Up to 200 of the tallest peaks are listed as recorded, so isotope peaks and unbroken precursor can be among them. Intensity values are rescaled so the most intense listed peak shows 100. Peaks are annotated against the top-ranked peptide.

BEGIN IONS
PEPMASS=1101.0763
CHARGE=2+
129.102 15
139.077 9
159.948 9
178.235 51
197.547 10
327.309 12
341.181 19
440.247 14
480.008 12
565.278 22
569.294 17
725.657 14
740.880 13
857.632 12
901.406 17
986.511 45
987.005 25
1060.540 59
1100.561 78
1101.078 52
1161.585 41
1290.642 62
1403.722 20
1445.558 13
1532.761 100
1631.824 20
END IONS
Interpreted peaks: 341.181 -> int. KPD, 565.278 -> y5, 569.294 -> int. PDKVE, 986.511 -> y18++, 987.005 -> y18++ 13C, 1060.540 -> y10, 1101.078 -> prec++, 1161.585 -> y11, 1290.642 -> y12, 1403.722 -> y13, 1532.761 -> y14, 1631.824 -> y15
Proposed sequence: TKPDKVEIETPGILN[Deamidated]GGEFR
P(correct): 0.80
Next best: none of these, probability 0.20
Observed mass: 2200.138 Da

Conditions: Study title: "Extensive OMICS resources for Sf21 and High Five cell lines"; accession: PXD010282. Species in the dataset: Spodoptera frugiperda and Trichoplusia ni. The digest was prepared with trypsin. Multiply charged fragments may be listed at their singly charged m/z, since the data were charge-deconvoluted.